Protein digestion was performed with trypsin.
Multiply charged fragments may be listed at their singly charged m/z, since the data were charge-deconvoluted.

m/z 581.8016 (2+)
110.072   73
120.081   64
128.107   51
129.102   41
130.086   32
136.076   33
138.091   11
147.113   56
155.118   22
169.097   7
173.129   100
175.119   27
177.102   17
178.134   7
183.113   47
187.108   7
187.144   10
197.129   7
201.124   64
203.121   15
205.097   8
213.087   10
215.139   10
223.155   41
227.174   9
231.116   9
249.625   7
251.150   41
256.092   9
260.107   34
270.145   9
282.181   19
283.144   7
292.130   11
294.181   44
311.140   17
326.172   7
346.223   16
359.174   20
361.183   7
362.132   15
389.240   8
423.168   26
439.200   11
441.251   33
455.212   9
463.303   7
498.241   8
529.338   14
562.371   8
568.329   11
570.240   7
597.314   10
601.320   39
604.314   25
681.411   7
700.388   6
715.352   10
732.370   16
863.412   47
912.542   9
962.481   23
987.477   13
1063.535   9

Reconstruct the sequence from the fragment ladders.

The neutral mass calculated from the precursor m/z 581.8016 and charge 2+ is 1161.589 Da.

Starting from water plus a proton (19.018), the y series reads from the C-terminus:
y1 147.113: +128.095 = K
y2 294.181: +147.068 = F
y3 441.251: +147.070 = F
y4 604.314: +163.063 = Y
y5 732.370: +128.056 = Q
y6 863.412: +131.042 = M
y7 962.481: +99.069 = V
y8 1063.535: +101.054 = T
Between the last y ion and the whole peptide (MH+): 99.06 = V

The sequence assigned to this spectrum is VTVMQYFFK, and its computed mass is 1161.589 Da.

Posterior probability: 99%
Assigned peaks: 147.113 y_1, 294.181 y_2, 441.251 y_3, 604.314 y_4, 732.370 y_5, 863.412 y_6, 962.481 y_7, 1063.535 y_8, 201.124 b_2, 129.102 y_1-H2O, 130.086 y_1-NH3, 715.352 y_5-NH3, 183.113 b_2-H2O, 282.181 b_3-H2O, 173.129 a_2, 203.121 int(VM-CO), 231.116 int(VM), 260.107 int(MQ), 283.144 int(YF-CO), 292.130 int(QY), 311.140 int(YF), 359.174 int(VMQ), 423.168 int(MQY), 439.200 int(QYF), 570.240 int(MQYF), 120.081 imm F, 136.076 imm Y